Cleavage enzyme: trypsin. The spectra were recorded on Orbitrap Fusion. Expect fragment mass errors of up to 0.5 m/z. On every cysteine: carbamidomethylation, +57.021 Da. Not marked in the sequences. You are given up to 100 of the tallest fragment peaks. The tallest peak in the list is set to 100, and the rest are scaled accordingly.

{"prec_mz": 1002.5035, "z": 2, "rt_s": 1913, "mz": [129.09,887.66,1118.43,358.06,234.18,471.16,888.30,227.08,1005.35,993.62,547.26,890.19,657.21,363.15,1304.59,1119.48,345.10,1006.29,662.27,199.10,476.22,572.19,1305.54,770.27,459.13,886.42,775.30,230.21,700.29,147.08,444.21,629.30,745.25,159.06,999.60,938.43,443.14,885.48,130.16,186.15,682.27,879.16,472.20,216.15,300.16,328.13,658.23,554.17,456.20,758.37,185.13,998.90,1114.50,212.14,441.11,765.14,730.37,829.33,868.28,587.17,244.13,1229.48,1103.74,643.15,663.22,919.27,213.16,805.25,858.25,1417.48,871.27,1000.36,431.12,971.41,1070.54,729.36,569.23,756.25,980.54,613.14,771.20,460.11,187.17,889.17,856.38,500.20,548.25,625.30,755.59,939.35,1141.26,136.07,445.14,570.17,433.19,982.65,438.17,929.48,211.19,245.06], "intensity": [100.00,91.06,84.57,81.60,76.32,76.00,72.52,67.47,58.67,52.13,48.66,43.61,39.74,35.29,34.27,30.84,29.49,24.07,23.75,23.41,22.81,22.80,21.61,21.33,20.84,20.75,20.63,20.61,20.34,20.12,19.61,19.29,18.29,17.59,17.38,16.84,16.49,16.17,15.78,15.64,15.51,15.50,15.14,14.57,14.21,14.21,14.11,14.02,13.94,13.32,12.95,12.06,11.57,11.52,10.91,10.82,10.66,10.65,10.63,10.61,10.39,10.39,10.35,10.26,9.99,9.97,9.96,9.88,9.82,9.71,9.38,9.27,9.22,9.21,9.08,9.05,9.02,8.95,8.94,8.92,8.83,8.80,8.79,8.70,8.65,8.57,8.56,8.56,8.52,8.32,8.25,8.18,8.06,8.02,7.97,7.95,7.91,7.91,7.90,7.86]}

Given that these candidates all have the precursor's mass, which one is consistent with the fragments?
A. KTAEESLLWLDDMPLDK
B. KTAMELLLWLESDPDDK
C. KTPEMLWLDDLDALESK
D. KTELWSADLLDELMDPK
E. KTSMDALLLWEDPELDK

C, that is, KTPEMLWLDDLDALESK. Count of matched b and y ions: 6 for A, 7 for B, 27 for C, 10 for D and 7 for E.

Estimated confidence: very high, 99%
Annotation: {"129.09": "y(1)-H2O", "147.08": "y(1)", "159.06": "immonium W", "212.14": "b(2)-H2O", "230.21": "b(2)", "234.18": "y(2)", "345.10": "y(3)-H2O", "363.15": "y(3)", "438.17": "b(4)-H2O", "456.20": "b(4)", "476.22": "y(4)", "547.26": "y(5)", "548.25": "y(5)+i", "569.23": "b(5)-H2O", "587.17": "b(5)", "662.27": "y(6)", "663.22": "y(6)+i", "682.27": "b(6)-H2O", "700.29": "b(6)", "758.37": "y(7)-NH3", "775.30": "y(7)", "886.42": "b(7)", "888.30": "y(15)^2", "938.43": "y(16)^2", "982.65": "b(8)-NH3", "993.62": "precursor-H2O^2", "999.60": "b(8)", "1005.35": "y(9)", "1006.29": "y(9)+i", "1114.50": "b(9)", "1118.43": "y(10)", "1119.48": "y(10)+i", "1229.48": "b(10)", "1304.59": "y(11)", "1305.54": "y(11)+i"}